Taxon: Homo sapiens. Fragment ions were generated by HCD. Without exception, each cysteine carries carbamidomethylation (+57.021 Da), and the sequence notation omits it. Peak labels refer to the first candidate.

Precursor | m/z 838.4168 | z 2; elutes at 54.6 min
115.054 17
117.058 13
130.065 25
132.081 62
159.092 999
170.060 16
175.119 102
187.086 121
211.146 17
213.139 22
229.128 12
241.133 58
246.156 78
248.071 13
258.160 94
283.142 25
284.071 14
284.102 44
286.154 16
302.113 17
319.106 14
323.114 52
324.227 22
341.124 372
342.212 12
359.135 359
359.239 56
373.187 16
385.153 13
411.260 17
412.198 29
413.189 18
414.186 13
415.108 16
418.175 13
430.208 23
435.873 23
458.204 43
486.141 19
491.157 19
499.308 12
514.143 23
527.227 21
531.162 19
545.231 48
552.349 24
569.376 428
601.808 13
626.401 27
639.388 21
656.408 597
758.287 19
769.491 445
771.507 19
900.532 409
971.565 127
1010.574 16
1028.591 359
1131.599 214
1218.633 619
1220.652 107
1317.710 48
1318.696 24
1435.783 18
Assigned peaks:
mz,ion
159.09,imm. W
656.41,y6
769.49,y7
569.38,y5
900.53,y8
1028.59,y10
971.57,y9
175.12,y1
258.16,int. WV-CO
246.16,y2
359.24,y3
284.10,b2-H2O
552.35,y5-NH3
324.23,int. PLL
639.39,y6-NH3
758.29,b7-H2O
211.15,int. PL
302.11,b2
411.26,int. LSPL
1010.57,y10-H2O
373.19,a3
286.15,int. WV
248.07,int. SC
229.13,y2-NH3
342.21,y3-NH3
What it could be:
1. DWVSCGAMLSPLLAR [0.98]
PTMs: only the fixed ones
Mass error: -1.9 ppm
Bond coverage: 10 of 14
From protein: Ectonucleoside triphosphate diphosphohydrolase 7 (ENTPD7, Q9NQZ7)
Protein's organism: Homo sapiens
Observed mass: 1674.819 Da